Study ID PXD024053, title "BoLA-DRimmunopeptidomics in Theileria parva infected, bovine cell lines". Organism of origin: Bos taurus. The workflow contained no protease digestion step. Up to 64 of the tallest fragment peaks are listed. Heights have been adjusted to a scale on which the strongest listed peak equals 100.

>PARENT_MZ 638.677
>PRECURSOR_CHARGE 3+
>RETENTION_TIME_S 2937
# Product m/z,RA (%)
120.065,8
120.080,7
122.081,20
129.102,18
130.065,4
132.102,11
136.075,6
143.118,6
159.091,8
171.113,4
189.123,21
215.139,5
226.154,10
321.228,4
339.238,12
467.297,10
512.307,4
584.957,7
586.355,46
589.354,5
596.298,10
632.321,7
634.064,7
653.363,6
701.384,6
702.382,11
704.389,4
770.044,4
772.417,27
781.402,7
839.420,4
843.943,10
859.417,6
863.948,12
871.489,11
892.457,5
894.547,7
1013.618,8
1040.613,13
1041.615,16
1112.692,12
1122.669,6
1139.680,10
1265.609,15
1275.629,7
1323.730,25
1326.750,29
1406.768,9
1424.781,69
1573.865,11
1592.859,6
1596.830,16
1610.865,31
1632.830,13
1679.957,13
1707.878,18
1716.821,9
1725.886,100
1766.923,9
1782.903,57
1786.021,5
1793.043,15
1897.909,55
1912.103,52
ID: TPTQVKNRPTSITWDGL [probable]
Modified residues: none
Monoisotopic mass: 1913.0007 Da
Intensity explained: 39%
Precursor neutral mass: 1913.009 Da
Stretches of unproven order: T1-I12
Explained peaks:
132.102 y1
159.091 imm. W
171.113 a2
189.123 y2
653.363 b12-H2O++
704.389 b13-NH3++
1323.730 b12
1406.768 b13-H2O
1424.781 b13
1592.859 b14-H2O
1596.830 y14-H2O
1610.865 b14
1707.878 b15-H2O
1725.886 b15
1782.903 b16
Probable co-eluting peptide: KPLPKDLTFVADPKAGIT, charge 3, m/z 637.70; its peaks: y1 120.065, b2 226.154, b3 339.238, y6 586.355, y7 701.384, y8 772.417, y9 871.489, b9 1040.613, b10 1139.680